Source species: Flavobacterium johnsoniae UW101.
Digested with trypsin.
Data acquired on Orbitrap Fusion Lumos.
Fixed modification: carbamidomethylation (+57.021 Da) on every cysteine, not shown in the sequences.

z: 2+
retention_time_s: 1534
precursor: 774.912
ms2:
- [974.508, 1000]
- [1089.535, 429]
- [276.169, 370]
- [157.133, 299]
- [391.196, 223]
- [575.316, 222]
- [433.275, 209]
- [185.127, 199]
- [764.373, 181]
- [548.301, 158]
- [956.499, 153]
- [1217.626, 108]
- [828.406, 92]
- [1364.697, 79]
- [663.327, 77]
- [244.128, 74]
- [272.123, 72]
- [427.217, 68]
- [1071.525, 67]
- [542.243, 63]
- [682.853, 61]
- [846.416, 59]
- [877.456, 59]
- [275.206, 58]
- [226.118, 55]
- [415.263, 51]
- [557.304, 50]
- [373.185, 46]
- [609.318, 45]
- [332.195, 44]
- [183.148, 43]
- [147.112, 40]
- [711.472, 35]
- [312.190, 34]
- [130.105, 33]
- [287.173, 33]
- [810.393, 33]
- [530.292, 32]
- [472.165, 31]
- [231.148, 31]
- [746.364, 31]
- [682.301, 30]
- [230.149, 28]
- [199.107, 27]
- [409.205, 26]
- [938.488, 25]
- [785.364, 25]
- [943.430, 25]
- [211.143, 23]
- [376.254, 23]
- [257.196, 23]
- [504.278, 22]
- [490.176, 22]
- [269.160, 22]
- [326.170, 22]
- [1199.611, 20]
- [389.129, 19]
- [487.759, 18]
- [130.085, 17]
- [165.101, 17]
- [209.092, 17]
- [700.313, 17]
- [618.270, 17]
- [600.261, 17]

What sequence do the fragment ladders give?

The precursor's neutral mass is 1547.809 Da, given m/z 774.912 and charge 2+.

y-ion series, C-terminus onward, starting at 19.018 (water plus a proton):
y1 147.112: +128.094 = K
y2 275.206: +128.094 = K
y3 376.254: +101.048 = T
y4 433.275: +57.021 = G
y5 548.301: +115.026 = D
y6 663.327: +115.026 = D
y7 764.373: +101.046 = T
y8 877.456: +113.083 = L/I
y9 974.508: +97.052 = P
y10 1089.535: +115.027 = D
y11 1217.626: +128.091 = K
y12 1364.697: +147.071 = F
Mass difference, last y ion to MH+: 184.12 = a mass that would fit A + L/I

b-ion series, N-terminus onward, starting at 1.007 (a proton):
b2 185.127: +184.120 = a mass that would fit A + L/I
b3 332.195: +147.068 = F
b5 575.316: +243.121 = a mass that would fit D + K, or R + S

The steps fix [gap 184.120]FKDPLTDDGTKK, where a mass stands for residues that they leave open. L stands for leucine or isoleucine, which have the same mass.

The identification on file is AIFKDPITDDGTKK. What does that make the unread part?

- AI: calculated 184.121, observed 184.120
Peptide mass: 1547.820 Da (calculated).

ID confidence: confident
Ion assignments: 147.112: y1+ | 275.206: y2+ | 376.254: y3+ | 433.275: y4+ | 548.301: y5+ | 663.327: y6+ | 764.373: y7+ | 877.456: y8+ | 974.508: y9+ | 487.759: y9++ | 1089.535: y10+ | 1217.626: y11+ | 609.318: y11++ | 1364.697: y12+ | 682.853: y12++ | 185.127: b2+ | 332.195: b3+ | 575.316: b5+ | 130.085: y1-NH3+ | 257.196: y2-H2O+ | 415.263: y4-H2O+ | 530.292: y5-H2O+ | 746.364: y7-H2O+ | 956.499: y9-H2O+ | 1071.525: y10-H2O+ | 1199.611: y11-H2O+ | 557.304: b5-H2O+ | 157.133: a2+ | 183.148: int(PI-CO) | 211.143: int(PI) | 230.149: int(TK) | 244.128: int(KD) | 276.169: int(FK) | 312.190: int(PIT) | 326.170: int(DPI) | 389.129: int(TDDG) | 391.196: int(FKD) | 427.217: int(DPIT) | 504.278: int(IFKD) | 542.243: int(PITDD)